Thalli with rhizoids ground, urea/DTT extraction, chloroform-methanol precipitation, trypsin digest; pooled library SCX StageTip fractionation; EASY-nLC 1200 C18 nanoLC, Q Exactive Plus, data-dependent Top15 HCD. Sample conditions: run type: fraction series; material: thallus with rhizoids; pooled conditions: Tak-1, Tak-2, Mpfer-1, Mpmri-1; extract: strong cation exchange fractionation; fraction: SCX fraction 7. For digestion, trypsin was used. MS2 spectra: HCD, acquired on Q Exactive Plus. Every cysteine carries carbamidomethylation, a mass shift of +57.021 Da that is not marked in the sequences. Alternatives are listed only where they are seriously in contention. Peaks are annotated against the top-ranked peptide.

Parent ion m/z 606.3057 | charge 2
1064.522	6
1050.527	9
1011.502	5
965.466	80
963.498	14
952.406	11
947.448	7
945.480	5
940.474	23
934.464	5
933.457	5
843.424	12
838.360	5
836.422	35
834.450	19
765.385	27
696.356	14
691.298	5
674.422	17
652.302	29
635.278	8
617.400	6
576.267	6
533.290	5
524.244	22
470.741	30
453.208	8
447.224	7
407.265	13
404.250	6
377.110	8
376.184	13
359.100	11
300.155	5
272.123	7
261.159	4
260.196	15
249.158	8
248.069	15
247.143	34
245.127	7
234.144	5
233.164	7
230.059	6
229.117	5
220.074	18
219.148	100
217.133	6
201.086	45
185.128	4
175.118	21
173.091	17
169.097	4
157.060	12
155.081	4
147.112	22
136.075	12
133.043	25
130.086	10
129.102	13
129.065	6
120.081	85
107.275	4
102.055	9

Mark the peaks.
| m/z | ion |
|---|---|
| 102.055 | imm(E) |
| 120.081 | imm(F) |
| 136.075 | imm(Y) |
| 173.091 | internal EA-CO |
| 175.118 | y1 |
| 185.128 | internal AL |
| 201.086 | internal EA |
| 219.148 | a2 |
| 229.117 | internal VE |
| 247.143 | b2 |
| 300.155 | internal VEA |
| 376.184 | b3 |
| 447.224 | b4 |
| 453.208 | y3 |
| 524.244 | y4 |
| 635.278 | y5-NH3 |
| 652.302 | y5 |
| 765.385 | y6 |
| 836.422 | y7 |
| 947.448 | y8-H2O |
| 965.466 | y8 |

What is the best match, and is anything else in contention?
FVEALQAYDR [very strong, 99%]
Probable co-eluting peptide: CSECGPLFLK (2+), giving y1 147.112, b2 248.069, y2 260.196, b3 377.110, y3 407.265, y5 617.400, y6 674.422, y7 834.450, y8 963.498, y9 1050.527